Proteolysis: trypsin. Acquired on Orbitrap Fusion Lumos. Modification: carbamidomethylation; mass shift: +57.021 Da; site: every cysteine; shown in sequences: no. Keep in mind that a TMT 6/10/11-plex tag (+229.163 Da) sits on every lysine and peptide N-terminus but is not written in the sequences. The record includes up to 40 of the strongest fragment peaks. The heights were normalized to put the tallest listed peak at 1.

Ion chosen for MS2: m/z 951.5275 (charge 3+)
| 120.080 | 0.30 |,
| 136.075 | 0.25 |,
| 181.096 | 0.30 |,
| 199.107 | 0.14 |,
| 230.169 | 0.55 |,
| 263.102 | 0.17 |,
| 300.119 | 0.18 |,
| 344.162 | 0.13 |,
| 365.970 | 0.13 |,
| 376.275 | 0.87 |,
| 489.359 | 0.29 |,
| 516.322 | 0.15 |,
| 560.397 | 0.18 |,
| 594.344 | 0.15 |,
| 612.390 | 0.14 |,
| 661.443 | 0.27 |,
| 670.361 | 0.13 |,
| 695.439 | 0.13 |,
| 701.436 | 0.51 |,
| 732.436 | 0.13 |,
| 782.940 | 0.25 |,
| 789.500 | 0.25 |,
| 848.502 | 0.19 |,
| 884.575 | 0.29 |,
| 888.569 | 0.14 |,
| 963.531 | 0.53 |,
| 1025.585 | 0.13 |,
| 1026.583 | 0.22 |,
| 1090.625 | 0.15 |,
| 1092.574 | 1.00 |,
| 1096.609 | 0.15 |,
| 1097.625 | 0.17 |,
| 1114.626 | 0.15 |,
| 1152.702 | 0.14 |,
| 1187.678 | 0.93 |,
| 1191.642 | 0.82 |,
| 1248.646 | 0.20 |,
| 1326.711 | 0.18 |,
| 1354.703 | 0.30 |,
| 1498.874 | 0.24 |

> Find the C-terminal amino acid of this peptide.
Lysine, symbol K.

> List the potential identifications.
LLSSAFDEVYPTLPSDVQTAIK (confidence 99%)

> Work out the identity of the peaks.
- y1, 376.28
- y2, 489.36
- y3, 560.40
- y4, 661.44
- y5, 789.50
- y6, 888.57
- y8, 1090.63
- y9, 1187.68
- y9^2, 594.34
- y12, 1498.87
- b5, 701.44
- b6, 848.50
- b7, 963.53
- b8, 1092.57
- b9, 1191.64
- b10, 1354.70
- b4-H2O, 612.39
- a10, 1326.71
- int PT-H2O, 181.10
- int PT, 199.11
- int FD, 263.10
- int PSD, 300.12
- imm F, 120.08
- imm Y, 136.08
- cleaved tag, 230.17